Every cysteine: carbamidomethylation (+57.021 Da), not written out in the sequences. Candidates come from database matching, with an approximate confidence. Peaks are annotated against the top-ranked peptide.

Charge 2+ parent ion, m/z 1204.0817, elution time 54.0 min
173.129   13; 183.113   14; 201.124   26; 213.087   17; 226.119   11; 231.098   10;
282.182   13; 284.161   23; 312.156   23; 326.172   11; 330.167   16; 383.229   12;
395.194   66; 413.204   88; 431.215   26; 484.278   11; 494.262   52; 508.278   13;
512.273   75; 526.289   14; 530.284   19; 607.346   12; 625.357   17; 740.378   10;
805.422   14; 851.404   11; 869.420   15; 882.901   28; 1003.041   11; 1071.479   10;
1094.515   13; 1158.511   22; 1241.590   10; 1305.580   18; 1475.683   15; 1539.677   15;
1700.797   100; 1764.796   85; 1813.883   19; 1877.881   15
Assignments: int TV-CO 173.129; int TV-H2O 183.113; int TV 201.124; b2-H2O 213.087; int PGA 226.119; b2 231.098; b3-H2O 312.156; b3 330.167; b4-H2O 413.204; b4 431.215; b5-H2O 512.273; b5 530.284; b6-H2O 625.357; y6 740.378; y7-CH4SO 805.422; y7-H2O 851.404; y7 869.420; y16^2+ 882.901; y9 1071.479; y10-CH4SO 1094.515; y10 1158.511; y11-CH4SO 1241.590; y11 1305.580; y13-CH4SO 1475.683; y13 1539.677; y16-CH4SO 1700.797; y16 1764.796; y17-CH4SO 1813.883; y17 1877.881
Peptide call: ETVTVLPGASFFSSDESFAM[Oxidation]IR - 0.99
Modifications: oxidation on M20; Explained intensity: 76%; Backbone bonds with an ion: 11 of 21; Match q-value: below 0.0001; Protein match: Succinyl-CoA:3-ketoacid coenzyme A transferase 1, mitochondrial (Oxct1, Q9D0K2); Position in protein: 369-390; Organism: Mus musculus; Stretches of unproven order: E1-T2, P7-A9, S10-F11, S14-D15, S17-R22

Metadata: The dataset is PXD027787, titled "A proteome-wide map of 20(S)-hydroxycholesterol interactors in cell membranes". Organism of origin: Mus musculus. Recorded for this sample: strain: NIH3T3; material: cell lysate; extract: biotinylated 20(S)-hydroxycholesterol probe pulldown. The sample was digested using trypsin. The fragmentation method was HCD.